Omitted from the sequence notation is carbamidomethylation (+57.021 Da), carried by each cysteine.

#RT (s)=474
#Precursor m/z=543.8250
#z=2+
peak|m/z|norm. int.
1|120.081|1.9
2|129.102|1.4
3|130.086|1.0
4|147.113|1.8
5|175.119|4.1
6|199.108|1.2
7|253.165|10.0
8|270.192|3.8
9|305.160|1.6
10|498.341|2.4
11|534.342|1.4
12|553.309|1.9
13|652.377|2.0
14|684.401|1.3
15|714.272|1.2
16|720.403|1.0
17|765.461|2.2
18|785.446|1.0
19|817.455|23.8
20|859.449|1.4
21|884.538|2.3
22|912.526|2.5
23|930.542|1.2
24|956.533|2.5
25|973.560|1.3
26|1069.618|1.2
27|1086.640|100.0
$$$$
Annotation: y1 +R = 175.12, y4 +VLF = 534.34, y6 +GE = 720.40, y7 +P = 817.46, y8 +R = 973.56, b2 +IR = 270.19, b5 +PGE = 553.31, b6 +V = 652.38, b7 +L = 765.46, b8 +F = 912.53, y2-NH3 = 305.16, y8-NH3 = 956.53, b2-NH3 = 253.17, a8 = 884.54, precursor = 1086.64, imm F = 120.08
Peptide: IRPGEVLFR
Chance of being right: 99%
Competing matches: -
Mods: none
Elemental formula: C50H83N15O12
Theoretical neutral mass: 1085.6346 Da
Precursor mass error: +0.8 ppm
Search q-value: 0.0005
Neutral mass: 1085.635 Da

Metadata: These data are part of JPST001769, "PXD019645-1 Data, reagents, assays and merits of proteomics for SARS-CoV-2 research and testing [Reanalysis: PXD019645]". Protein cleavage by trypsin. Recorded on Orbitrap Fusion Lumos.